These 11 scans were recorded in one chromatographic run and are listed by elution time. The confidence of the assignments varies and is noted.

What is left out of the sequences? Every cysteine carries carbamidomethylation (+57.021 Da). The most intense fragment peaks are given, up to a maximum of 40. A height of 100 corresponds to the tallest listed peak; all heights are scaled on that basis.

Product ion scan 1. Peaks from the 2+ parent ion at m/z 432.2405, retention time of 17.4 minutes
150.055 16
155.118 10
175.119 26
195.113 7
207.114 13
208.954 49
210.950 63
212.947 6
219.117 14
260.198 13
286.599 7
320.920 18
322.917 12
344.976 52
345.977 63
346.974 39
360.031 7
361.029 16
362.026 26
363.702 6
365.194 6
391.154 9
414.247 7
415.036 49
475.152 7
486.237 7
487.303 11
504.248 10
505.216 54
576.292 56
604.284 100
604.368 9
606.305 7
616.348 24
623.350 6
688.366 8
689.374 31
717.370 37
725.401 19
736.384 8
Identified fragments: none
Sequence: no reliable match
Precursor neutral mass: 862.466 Da

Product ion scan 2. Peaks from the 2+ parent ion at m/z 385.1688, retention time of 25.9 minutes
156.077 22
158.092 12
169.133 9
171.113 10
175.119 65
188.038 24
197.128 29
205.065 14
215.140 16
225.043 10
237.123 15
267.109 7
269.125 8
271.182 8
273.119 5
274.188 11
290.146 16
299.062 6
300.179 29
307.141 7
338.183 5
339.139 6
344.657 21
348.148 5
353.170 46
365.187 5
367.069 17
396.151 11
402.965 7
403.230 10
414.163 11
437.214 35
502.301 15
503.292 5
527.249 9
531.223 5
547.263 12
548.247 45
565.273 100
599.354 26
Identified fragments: none
Sequence: unidentified
Precursor neutral mass: 768.323 Da

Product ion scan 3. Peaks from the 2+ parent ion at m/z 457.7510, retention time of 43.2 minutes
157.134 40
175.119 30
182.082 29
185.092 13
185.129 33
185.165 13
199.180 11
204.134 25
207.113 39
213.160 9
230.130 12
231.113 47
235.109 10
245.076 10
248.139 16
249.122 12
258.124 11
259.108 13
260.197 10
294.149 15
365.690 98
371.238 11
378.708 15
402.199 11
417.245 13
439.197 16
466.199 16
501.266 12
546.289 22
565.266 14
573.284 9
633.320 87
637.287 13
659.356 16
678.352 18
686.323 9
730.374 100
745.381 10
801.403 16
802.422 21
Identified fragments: none
Sequence: unidentified
Precursor neutral mass: 913.487 Da

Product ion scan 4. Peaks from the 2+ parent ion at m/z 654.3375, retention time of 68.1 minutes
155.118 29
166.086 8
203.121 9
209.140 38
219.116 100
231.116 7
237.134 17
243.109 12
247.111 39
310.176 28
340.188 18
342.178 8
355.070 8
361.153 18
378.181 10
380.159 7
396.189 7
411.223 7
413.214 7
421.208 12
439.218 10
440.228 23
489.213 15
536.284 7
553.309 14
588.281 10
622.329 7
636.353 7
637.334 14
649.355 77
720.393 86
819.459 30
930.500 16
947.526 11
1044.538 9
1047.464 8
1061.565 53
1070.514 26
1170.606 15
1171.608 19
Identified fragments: none
Sequence: unknown
Precursor neutral mass: 1306.660 Da

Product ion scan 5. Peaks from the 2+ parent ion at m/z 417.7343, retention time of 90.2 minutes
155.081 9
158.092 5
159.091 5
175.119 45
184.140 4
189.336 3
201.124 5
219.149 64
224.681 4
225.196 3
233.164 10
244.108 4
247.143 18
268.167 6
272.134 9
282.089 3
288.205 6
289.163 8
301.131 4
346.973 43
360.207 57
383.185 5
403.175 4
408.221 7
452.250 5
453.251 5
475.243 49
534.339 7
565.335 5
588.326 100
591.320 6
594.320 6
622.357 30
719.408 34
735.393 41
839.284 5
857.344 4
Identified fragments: none
Sequence: no peptide assigned
Precursor neutral mass: 833.454 Da

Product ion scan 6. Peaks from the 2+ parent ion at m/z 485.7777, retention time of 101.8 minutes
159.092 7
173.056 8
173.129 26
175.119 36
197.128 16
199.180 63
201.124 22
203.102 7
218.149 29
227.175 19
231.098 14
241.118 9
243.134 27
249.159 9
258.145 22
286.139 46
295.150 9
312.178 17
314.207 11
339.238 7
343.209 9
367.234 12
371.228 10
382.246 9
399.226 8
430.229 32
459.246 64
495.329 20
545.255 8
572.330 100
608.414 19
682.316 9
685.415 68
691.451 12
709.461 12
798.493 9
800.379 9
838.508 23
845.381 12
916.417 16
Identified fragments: none
Sequence: unassigned
Precursor neutral mass: 969.541 Da
Seems to contain ions of: LLSILAYHDPDAK/3 at m/z 485.93, with 218.149 -> y2, 227.175 -> b2, 314.207 -> b3, 430.229 -> y4, 545.255 -> y5, 682.316 -> y6, 845.381 -> y7, 916.417 -> y8

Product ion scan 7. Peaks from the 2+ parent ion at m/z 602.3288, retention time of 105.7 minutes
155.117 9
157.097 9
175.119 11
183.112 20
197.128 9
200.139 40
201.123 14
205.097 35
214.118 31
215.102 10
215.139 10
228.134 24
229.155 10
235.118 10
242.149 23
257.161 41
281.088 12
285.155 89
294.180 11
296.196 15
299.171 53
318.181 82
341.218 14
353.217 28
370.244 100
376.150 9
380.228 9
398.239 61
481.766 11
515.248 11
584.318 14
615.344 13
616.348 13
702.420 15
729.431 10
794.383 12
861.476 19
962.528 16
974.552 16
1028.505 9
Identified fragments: none
Sequence: no confident match
Precursor neutral mass: 1202.643 Da

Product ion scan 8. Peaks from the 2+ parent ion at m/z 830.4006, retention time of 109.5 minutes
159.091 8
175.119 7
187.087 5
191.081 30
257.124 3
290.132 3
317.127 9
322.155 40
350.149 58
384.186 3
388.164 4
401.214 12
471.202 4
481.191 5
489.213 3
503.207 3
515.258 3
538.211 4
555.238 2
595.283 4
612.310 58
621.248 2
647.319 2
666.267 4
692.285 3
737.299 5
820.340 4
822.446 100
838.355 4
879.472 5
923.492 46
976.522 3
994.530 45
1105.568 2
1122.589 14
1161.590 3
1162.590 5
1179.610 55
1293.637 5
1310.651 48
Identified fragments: none
Sequence: not identified
Precursor neutral mass: 1658.787 Da

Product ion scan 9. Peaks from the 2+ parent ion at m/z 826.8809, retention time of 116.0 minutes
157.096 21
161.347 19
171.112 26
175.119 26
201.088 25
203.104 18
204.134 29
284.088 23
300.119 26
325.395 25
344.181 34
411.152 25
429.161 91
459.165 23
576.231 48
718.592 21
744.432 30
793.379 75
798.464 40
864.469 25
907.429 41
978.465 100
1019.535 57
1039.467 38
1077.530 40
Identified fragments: none
Sequence: no confident match
Precursor neutral mass: 1651.747 Da

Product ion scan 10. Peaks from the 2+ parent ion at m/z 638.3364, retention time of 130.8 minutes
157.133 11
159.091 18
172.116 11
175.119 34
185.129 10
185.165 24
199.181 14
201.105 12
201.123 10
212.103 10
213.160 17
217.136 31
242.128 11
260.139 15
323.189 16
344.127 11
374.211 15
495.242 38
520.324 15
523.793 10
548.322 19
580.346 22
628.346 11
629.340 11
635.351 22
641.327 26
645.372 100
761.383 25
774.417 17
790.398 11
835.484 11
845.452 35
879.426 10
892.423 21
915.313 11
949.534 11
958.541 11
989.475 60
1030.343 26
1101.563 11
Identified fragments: none
Sequence: unidentified
Precursor neutral mass: 1274.658 Da

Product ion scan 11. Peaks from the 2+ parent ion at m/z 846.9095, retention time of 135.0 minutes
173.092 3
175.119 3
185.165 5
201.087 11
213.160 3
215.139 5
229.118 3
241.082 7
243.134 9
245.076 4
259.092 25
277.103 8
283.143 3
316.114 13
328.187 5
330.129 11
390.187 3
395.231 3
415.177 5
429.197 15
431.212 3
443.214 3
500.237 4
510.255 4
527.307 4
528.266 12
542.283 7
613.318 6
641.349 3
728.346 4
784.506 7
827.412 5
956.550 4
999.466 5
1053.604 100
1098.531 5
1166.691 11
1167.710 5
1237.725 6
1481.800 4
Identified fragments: 175.119 -> y1, 245.076 -> b2, 316.114 -> b3, 429.197 -> b4, 827.412 -> b8
Sequence: EDALDLGLNYDGKNR
Reliability: 30%
Next best: anything else, probability 70%
Precursor neutral mass: 1691.804 Da
Probably co-isolated: VLDEALPGDNIGVLLR/2 at m/z 847.48, with 213.160 -> b2, 328.187 -> b3, 528.266 -> b5, 641.349 -> b6, 784.506 -> y7, 956.550 -> y9, 1053.604 -> y10, 1166.691 -> y11, 1237.725 -> y12, 1481.800 -> y14

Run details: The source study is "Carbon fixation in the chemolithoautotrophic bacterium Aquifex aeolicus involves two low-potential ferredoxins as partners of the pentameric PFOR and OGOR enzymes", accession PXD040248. The biological source of the sample is Aquifex aeolicus. Recorded for this sample: strain: VF5; material: cells; medium: SME mineral medium with thiosulfate under H2/CO2; time: late exponential phase; extract: total protein extract (5% SDS), S-Trap digestion. For digestion, trypsin was used. Setup: Q Exactive, HCD.